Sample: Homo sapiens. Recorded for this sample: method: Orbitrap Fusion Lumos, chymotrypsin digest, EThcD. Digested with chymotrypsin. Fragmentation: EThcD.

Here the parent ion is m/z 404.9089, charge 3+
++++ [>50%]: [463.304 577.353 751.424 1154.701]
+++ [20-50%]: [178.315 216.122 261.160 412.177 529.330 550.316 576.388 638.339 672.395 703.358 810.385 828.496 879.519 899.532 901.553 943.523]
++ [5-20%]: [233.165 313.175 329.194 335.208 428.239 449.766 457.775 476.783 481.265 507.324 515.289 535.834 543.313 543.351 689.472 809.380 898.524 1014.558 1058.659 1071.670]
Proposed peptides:
1) FIGKILDPRGP: 0.99
Modified residues: none | Formula: C57H93N15O14 | Theoretical neutral mass: 1211.7026 Da | Mass error: +1.8 ppm | Share of listed intensity explained: 39% | Bonds covered: 7 of 10 | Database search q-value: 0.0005 | Species: Homo sapiens | Precursor neutral mass: 1211.705 Da | Order taken from the database: F1-I2, D7-P8, G10-P11
Peaks accounted for: 329.194 is y3, 476.783 is y9++, 313.175 is z3, 638.339 is z6, 751.424 is z7, 879.519 is z8, 261.160 is b2, 335.208 is c3, 463.304 is c4, 576.388 is c5, 689.472 is c6, 901.553 is c8, 529.330 is c9++, 233.165 is a2